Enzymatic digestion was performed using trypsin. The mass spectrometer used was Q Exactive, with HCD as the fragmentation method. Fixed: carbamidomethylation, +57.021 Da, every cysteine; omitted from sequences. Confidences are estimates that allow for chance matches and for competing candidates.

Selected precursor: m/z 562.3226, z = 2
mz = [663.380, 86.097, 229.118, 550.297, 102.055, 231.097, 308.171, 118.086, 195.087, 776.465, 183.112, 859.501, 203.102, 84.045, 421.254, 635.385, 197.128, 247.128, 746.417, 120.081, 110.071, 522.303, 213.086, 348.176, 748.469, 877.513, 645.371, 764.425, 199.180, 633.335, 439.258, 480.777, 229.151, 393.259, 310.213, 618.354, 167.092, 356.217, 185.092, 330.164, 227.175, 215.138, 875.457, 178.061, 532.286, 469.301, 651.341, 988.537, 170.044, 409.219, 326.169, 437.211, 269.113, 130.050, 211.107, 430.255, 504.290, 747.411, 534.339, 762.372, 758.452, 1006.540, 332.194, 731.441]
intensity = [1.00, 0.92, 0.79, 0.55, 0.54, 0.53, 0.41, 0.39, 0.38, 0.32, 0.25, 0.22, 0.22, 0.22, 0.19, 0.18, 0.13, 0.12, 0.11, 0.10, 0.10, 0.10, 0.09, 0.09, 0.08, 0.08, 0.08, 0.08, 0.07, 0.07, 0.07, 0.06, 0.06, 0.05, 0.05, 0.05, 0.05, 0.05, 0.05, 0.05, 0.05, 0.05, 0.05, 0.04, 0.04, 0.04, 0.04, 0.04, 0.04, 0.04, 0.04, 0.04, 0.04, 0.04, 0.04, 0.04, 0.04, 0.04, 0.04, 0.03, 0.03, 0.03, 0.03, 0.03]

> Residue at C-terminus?
V, valine.

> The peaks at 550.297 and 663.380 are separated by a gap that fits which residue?
For a gap of 113.083, the match is leucine or isoleucine (L/I), with residue mass 113.084.

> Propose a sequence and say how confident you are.
GHILELLTEV
Confidence in the match: 0.99

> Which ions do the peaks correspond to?
b6 663.380 | immonium L/I 86.097 | y2-18 229.118 | b5 550.297 | immonium E 102.055 | int(TE) 231.097 | b3 308.171 | y1 118.086 | b2 195.087 | b7 776.465 | b8-18 859.501 | int(TE-28) 203.102 | immonium E-18 84.045 | b4 421.254 | a6 635.385 | int(LT-18) 197.128 | y2 247.128 | immonium H 110.071 | a5 522.303 | int(TE-18) 213.086 | y3 348.176 | a7 748.469 | b8 877.513 | b6-18 645.371 | int(IL-28) 199.180 | b8^2 439.258 | a4 393.259 | a2 167.092 | int(ILE) 356.217 | y3-18 330.164 | int(IL) 227.175 | int(LT) 215.138 | b5-18 532.286 | int(ILEL) 469.301 | b9-18 988.537 | b8-18^2 430.255 | b7-18 758.452 | b6^2 332.194

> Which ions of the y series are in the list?
y1, y2 and y3.

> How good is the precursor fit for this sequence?
The expected m/z is 562.3215, making the error +1.9 ppm.

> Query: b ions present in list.
b2, b3, b4, b5, b6, b7 and b8.

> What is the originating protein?
Caspase-14 (CASP14, P31944), residues 200 to 209.